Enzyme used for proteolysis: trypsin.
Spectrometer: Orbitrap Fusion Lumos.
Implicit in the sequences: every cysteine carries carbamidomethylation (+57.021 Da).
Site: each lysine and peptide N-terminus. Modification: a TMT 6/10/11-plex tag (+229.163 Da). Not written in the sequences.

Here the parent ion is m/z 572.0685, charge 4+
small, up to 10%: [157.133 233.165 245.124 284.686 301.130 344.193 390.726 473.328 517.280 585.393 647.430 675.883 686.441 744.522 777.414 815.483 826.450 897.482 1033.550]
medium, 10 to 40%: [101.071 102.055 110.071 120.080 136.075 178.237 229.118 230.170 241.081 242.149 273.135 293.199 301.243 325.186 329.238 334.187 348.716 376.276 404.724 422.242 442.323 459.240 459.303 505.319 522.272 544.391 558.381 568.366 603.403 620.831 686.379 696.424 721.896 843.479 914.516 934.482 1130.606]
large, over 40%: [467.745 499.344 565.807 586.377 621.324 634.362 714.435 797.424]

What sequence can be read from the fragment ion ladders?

The precursor at m/z 572.0685, charge 4+, has a neutral mass of 2284.245 Da.

Beginning at water plus a proton (19.018), read the y ions from the C-terminus:
y1 376.276: +357.258 = K(+229.16)
y2 505.319: +129.043 = E
y3 634.362: +129.043 = E
y4 797.424: +163.062 = Y
y5 934.482: +137.058 = H
y6 1033.550: +99.068 = V
y7 1130.606: +97.056 = P
Difference between MH+ and the last y ion: 1154.65 = an unresolved gap

b ladder from the N-terminus, baseline proton = 1.007:
b1 329.238: +328.231 = V with the terminal +229.16
b2 442.323: +113.085 = L/I
b3 499.344: +57.021 = G
b4 586.377: +87.033 = S
b5 714.435: +128.058 = Q
b6 843.479: +129.044 = E
b7 914.516: +71.037 = A

The complement of y 1130.606 lies 241.14 from b 914.516: a gap consistent with L/I + Q

The steps fix VLGSQEA<241.14>PVHYEEK, where a mass stands for residues that they leave open. Each L may be isoleucine.

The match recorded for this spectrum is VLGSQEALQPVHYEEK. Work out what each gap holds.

LQ weighs 241.143, for the gap of 241.14.
Total: 2284.247 Da calculated, 2284.245 Da from the precursor.

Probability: 0.99
Ion assignments:
- imm Q, 101.071
- imm E, 102.055
- imm H, 110.071
- imm Y, 136.075
- whole tag, 230.170
- int. LQ, 242.149
- int. HY-CO, 273.135
- int. HY, 301.130
- a1, 301.243
- int. QPV, 325.186
- b1, 329.238
- int. PVH, 334.187
- y1, 376.276
- b2, 442.323
- y5^2+, 467.745
- b3, 499.344
- y2, 505.319
- y6^2+, 517.280
- a4, 558.381
- y7^2+, 565.807
- b4-H2O, 568.366
- b4, 586.377
- y8-H2O^2+, 620.831
- y8-NH3^2+, 621.324
- y3, 634.362
- y9^2+, 686.379
- a5, 686.441
- b5-H2O, 696.424
- b5, 714.435
- y10^2+, 721.896
- y11-H2O^2+, 777.414
- y4, 797.424
- a6, 815.483
- b13^2+, 826.450
- b6, 843.479
- b7-NH3, 897.482
- b7, 914.516
- y5, 934.482
- y6, 1033.550
- y7, 1130.606